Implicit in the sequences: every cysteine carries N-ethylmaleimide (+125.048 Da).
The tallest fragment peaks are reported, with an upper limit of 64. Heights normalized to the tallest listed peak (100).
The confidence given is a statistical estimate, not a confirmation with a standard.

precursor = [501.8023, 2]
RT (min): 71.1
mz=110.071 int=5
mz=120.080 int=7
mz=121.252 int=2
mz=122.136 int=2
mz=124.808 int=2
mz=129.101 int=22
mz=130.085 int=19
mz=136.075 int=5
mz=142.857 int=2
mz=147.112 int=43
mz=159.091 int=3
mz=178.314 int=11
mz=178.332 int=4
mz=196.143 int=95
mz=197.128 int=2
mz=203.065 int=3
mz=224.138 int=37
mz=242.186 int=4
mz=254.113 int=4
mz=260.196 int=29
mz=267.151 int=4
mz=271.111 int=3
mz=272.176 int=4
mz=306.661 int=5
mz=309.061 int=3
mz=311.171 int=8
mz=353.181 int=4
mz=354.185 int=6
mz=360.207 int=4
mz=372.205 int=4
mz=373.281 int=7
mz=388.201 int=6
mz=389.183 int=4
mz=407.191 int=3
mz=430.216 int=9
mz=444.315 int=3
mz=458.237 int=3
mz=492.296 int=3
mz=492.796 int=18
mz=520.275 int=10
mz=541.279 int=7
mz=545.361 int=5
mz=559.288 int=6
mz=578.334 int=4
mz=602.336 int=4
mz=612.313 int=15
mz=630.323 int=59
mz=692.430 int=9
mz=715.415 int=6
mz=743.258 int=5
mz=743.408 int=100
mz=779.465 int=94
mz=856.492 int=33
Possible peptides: unknown
Observed mass: 1001.590 Da

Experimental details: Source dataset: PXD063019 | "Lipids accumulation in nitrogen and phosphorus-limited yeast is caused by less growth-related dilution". The study's record names Yarrowia lipolytica and Rhodotorula toruloides. Conditions of this sample: strain: IFO0880; material: cells; method: label-free data-dependent acquisition, Orbitrap Fusion Lumos. Peptides were produced with trypsin as the protease. Acquired with HCD fragmentation.